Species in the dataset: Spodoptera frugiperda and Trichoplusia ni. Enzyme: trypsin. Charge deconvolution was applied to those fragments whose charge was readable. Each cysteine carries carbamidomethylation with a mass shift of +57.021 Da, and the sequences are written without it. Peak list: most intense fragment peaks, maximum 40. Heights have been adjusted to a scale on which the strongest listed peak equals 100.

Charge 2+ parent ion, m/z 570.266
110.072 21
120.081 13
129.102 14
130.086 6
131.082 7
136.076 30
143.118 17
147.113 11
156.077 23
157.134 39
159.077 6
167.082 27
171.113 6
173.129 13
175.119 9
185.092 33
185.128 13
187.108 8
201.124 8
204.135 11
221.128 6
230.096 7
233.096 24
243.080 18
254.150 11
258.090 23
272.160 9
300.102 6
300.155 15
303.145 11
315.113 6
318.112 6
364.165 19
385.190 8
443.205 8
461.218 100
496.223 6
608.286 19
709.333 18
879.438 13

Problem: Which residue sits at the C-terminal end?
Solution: It is lysine (K).

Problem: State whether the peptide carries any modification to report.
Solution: No.

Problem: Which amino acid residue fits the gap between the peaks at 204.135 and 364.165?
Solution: The gap equals 160.030 and corresponds to cysteine (C) with carbamidomethylation, which has a residue mass of 160.031.

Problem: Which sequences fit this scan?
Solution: EMGLTFPCGK (secure, 99%)

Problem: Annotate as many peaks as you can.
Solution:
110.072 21 ?
120.081 13 immonium F
129.102 14 y1-H2O
130.086 6 y1-NH3
131.082 7 ?
136.076 30 ?
143.118 17 GL-CO internal
147.113 11 y1
156.077 23 ?
157.134 39 ?
159.077 6 ?
167.082 27 ?
171.113 6 GL internal
173.129 13 ?
175.119 9 ?
185.092 33 ?
185.128 13 ?
187.108 8 y2-NH3
201.124 8 ?
204.135 11 y2
221.128 6 ?
230.096 7 PC-CO internal
233.096 24 a2
243.080 18 b2-H2O
254.150 11 GLT-H2O internal
258.090 23 PC internal
272.160 9 GLT internal
300.102 6 b3-H2O
300.155 15 ?
303.145 11 ?
315.113 6 PCG internal
318.112 6 b3
364.165 19 y3
385.190 8 ?
443.205 8 y4-H2O
461.218 100 y4
496.223 6 ?
608.286 19 y5
709.333 18 y6
879.438 13 y8

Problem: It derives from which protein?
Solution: DDB1- and CUL4-associated factor 8 isoform X1 (LOC118265407, A0A9R0EB43, Spodoptera frugiperda), residues 250 to 259 (other genes whose proteins hold it: 2).

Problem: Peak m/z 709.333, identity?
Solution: That peak, m/z 709.333, is y6: the last 6 residues (TFPCGK), charge 1+.